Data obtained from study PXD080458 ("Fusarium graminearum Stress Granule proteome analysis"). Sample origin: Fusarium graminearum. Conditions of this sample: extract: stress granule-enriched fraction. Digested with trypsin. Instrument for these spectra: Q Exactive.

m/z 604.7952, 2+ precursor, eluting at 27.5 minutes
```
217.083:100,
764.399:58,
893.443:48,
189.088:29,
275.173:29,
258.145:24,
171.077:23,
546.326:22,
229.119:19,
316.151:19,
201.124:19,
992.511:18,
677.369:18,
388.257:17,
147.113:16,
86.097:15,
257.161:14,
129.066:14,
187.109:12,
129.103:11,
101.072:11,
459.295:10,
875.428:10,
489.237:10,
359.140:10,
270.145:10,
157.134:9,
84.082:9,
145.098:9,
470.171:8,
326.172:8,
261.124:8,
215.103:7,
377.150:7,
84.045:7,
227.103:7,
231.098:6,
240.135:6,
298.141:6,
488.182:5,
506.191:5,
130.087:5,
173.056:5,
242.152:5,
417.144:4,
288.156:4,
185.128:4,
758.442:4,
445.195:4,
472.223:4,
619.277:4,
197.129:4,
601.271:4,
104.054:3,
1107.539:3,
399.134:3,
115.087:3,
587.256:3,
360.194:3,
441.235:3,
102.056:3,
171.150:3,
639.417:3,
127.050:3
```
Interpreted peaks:
| m/z | ion |
|---|---|
| 147.113 | y1 +K |
| 275.173 | y2 +Q |
| 388.257 | y3 +I |
| 459.295 | y4 +A |
| 546.326 | y5 +S |
| 677.369 | y6 +M |
| 764.399 | y7 +S |
| 893.443 | y8 +E |
| 992.511 | y9 +V |
| 1107.539 | y10 +D |
| 217.083 | b2 +TD |
| 316.151 | b3 +V |
| 445.195 | b4 +E |
| 129.103 | y1-18 |
| 130.087 | y1-17 |
| 257.161 | y2-18 |
| 258.145 | y2-17 |
| 875.428 | y8-18 |
| 298.141 | b3-18 |
| 189.088 | a2 |
| 288.156 | a3 |
| 157.134 | AI-28 internal |
| 185.128 | AI internal |
| 187.109 | DV-28 internal |
| 201.124 | VE-28 internal |
| 215.103 | DV internal |
| 229.119 | VE internal |
| 242.152 | IQ internal |
| 377.150 | SMSA internal |
| 84.045 | imm(E-18) |
| 84.082 | imm(K-17) |
| 86.097 | imm(L/I) |
| 101.072 | imm(Q) |
| 102.056 | imm(E) |
| 104.054 | imm(M) |
ID: TDVESMSAIQK (high, 99%)
Mods: none; Intensity explained: 77%; Bonds covered: 10 of 10; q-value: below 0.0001; Taxon: Gibberella zeae; Residues whose order the peaks leave open: none